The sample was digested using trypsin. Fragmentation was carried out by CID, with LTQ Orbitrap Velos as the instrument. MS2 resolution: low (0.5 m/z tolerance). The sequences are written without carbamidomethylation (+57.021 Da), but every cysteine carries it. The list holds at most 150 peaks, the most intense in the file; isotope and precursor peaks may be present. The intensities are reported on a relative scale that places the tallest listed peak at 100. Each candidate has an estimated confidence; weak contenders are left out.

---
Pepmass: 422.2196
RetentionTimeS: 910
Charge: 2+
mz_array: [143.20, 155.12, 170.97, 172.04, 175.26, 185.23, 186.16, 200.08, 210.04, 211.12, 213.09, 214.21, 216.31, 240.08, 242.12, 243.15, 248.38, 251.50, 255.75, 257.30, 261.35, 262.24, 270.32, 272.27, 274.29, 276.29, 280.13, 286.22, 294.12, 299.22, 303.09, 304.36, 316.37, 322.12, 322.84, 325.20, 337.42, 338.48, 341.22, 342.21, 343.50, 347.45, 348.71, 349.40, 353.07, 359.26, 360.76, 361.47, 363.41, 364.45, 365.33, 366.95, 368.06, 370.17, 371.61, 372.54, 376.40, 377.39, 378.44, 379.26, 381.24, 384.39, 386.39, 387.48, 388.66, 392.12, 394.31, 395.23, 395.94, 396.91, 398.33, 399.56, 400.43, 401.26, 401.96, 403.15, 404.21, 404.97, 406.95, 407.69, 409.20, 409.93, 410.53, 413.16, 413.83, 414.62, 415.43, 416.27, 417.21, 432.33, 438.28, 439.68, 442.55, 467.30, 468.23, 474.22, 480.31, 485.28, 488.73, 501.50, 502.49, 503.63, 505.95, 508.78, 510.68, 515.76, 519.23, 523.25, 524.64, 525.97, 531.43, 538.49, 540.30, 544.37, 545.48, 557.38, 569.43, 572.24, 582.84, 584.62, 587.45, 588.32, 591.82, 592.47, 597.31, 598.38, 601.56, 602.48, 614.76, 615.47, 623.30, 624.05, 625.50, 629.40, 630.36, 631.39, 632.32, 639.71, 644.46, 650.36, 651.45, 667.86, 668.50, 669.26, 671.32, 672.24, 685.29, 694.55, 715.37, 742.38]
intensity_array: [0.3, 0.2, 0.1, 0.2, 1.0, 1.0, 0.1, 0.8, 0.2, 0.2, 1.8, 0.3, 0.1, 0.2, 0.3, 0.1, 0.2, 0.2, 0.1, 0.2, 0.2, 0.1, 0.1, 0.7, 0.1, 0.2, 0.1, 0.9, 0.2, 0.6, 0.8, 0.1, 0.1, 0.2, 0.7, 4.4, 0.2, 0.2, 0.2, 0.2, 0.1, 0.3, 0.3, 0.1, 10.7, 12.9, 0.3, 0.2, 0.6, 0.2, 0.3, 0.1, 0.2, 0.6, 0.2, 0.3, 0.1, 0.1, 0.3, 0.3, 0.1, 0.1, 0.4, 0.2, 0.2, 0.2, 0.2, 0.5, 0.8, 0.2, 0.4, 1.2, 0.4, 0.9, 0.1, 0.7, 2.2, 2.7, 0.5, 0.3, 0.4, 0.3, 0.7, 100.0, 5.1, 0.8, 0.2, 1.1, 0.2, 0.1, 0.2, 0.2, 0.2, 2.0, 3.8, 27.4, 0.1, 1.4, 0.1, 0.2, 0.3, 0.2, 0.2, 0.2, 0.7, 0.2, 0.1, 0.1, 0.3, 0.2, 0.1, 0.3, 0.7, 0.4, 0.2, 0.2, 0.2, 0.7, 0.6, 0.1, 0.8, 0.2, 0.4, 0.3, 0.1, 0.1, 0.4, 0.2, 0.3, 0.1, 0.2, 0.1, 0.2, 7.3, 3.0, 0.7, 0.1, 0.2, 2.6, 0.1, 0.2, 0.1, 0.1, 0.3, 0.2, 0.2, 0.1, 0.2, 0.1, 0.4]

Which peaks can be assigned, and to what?
y3 (359.26), y4 (474.22), y6 (644.46), b4-NH3 (353.07), b5-NH3 (468.23), prec-H2O 2+ (413.16)

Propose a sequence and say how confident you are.
QAGIDPSR
Confidence: firm
Next best: none found

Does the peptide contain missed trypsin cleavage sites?
None present.

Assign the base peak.
m/z 413.16 is prec-H2O 2+: the whole peptide after loss of water.

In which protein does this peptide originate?
glycerophosphodiester phosphodiesterase (HYQ45_003329, A0A8I2ZY95), residues 255 to 262.